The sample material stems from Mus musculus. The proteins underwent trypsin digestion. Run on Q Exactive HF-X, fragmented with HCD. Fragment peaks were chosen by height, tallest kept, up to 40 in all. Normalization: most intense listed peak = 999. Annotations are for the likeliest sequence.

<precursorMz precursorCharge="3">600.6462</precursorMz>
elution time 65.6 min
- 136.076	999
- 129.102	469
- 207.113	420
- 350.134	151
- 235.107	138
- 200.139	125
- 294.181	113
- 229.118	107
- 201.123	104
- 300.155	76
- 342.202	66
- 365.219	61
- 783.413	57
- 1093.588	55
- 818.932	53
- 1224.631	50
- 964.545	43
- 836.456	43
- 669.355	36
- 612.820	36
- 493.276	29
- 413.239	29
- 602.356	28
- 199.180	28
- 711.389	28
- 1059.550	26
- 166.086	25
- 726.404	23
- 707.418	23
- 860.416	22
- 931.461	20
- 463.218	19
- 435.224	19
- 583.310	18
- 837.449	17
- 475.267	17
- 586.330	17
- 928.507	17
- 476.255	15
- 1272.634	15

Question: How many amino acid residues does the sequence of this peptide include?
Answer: Peptide length = 15 residues.

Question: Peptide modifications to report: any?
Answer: No reportable modification.

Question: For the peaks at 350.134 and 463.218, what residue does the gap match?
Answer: Gap: 113.084 | Match: leucine or isoleucine (L/I) | Residue mass: 113.084

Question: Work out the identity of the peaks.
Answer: 166.086 (y1 +F); 294.181 (y2 +K); 365.219 (y3 +A); 493.276 (y4 +Q); 836.456 (y7 +ETL); 964.545 (y8 +K); 1093.588 (y9 +E); 1224.631 (y10 +M); 612.820 (y10²⁺); 669.355 (y11²⁺ +L); 783.413 (y13²⁺ +DL); 818.932 (y14²⁺ +A); 235.107 (b2 +YA); 350.134 (b3 +D); 463.218 (b4 +L); 475.267 (y4-H2O); 476.255 (y4-NH3); 207.113 (a2); 435.224 (a4); 200.139 (internal AK); 201.123 (internal DL-CO); 229.118 (internal DL); 300.155 (internal ADL); 342.202 (internal DLL); 413.239 (internal ADLL); 136.076 (immonium Y)

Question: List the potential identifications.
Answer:
1) YADLLMEKETLQAKF, probability 0.99

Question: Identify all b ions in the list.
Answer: b2, b3 and b4.